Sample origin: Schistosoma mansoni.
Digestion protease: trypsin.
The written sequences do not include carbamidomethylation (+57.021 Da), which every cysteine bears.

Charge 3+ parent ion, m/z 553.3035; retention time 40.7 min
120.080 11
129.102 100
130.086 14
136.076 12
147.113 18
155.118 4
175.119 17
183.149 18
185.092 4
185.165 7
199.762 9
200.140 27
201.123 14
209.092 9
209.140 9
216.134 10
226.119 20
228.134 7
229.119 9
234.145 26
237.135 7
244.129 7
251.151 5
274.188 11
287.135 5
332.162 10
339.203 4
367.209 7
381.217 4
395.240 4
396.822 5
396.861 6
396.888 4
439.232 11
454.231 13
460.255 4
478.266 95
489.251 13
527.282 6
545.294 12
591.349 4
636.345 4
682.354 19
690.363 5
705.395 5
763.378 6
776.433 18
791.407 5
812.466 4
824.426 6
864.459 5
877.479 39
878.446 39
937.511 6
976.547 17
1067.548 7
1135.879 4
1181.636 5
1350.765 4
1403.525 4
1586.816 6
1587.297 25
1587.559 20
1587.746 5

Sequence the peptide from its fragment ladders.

The precursor's neutral mass is 1656.889 Da, given m/z 553.3035 and charge 3+.

y ladder, read from the C-terminal end, beginning with water plus a proton (19.018):
y1 147.113: +128.095 = K
y2 234.145: +87.032 = S
y3 381.217: +147.072 = F
y4 478.266: +97.049 = P
y5 591.349: +113.083 = L/I
y6 705.395: +114.046 = N
y7 776.433: +71.038 = A
y8 877.479: +101.046 = T
y9 976.547: +99.068 = V
Mass difference, last y ion to MH+: 681.35 = an unread stretch

With a proton (1.007) as the starting point, the b ladder from the N-terminus reads:
b2 244.129: +243.122 = a gap (could be D + K, or R + S, in either order)
b 545.294: +301.165 = an unread stretch
b 682.354: +137.060 = H
b 1067.548: +385.194 = an unread stretch

From these steps alone: [243.122][301.165]HVTANLPFSK. Mass does not tell L from I, so L stands for either.

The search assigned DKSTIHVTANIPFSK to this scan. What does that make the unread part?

Gap 243.122 -> DK (243.122)
Gap 301.165 -> STI (301.164)
Calculated mass 1656.884 Da; observed 1656.889 Da.

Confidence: very strong, 99%
Annotated peaks: 120.080 -> imm F, 129.102 -> y1-H2O, 130.086 -> y1-NH3, 147.113 -> y1, 200.140 -> internal-NI-CO, 201.123 -> internal-VT, 209.140 -> internal-HV-CO, 216.134 -> a2, 226.119 -> b2-H2O, 228.134 -> internal-NI, 234.145 -> y2, 237.135 -> internal-HV, 244.129 -> b2, 251.151 -> internal-IH, 287.135 -> internal-TAN, 332.162 -> internal-PFS, 381.217 -> y3, 439.232 -> internal-STIH, 460.255 -> y4-H2O, 478.266 -> y4, 527.282 -> b5-H2O, 545.294 -> b5, 591.349 -> y5, 682.354 -> b6, 705.395 -> y6, 776.433 -> y7, 864.459 -> b8-H2O, 877.479 -> y8, 976.547 -> y9, 1067.548 -> b10